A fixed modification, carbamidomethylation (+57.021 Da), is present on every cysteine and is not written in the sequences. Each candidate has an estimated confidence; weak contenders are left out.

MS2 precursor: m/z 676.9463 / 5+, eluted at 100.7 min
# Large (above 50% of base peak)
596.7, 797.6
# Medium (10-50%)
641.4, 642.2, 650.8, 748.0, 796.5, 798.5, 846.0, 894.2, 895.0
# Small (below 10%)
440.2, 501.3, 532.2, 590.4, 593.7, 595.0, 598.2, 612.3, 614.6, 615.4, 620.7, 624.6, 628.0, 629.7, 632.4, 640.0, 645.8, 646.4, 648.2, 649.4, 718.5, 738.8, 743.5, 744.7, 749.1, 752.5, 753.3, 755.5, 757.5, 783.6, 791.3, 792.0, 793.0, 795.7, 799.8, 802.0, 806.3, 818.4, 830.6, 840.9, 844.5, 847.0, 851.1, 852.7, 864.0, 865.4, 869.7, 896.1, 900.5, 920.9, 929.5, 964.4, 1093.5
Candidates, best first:
1. SSHLPTEVIEK[Label:13C(6)15N(2)]PPAVPVSFEFSDAK[Label:13C(6)15N(2)]DENER[Label:13C(6)15N(4)] - fairly high
Precursor mass error: +5.0 ppm | Matched intensity: 51% | Bond coverage: 4 of 29 | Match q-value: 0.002 | Residues whose order the peaks leave open: S1-I9, K11-A14, P16-R30
Peak identities: 596.7 y(15)+++, 797.6 b(15)++, 796.5 y(13)++ or b(22)+++, 748.0 b(14)++, 894.2 y(15)++, 846.0 b(16)++ or y(14)++, 1093.5 b(10), 964.4 b(9)

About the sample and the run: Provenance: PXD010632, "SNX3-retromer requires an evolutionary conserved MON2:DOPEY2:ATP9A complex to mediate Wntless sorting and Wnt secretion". The analysed material came from Homo sapiens. The study identifies interaction partners of the retromer-associated sorting nexin SNX3 in human cells to understand how SNX3-retromer sorts the Wnt chaperone Wntless. GFP, GFP-SNX3 and GFP-SNX12 expressing RPE-1 cells were SILAC-labelled, immunoisolated with GFP traps, pooled and analysed together in one multiplexed LC-MS/MS dataset. Experimental condition: strain: RPE-1; material: cell lysate; extract: GFP nanotrap immunoprecipitation; silac channels: GFP (light), GFP-SNX3 (medium), GFP-SNX12 (heavy). The peptides come from proteins digested with trypsin. Instrument: LTQ Orbitrap Velos; fragmentation: CID. Low-resolution MS/MS; allow 0.5 m/z on fragment masses.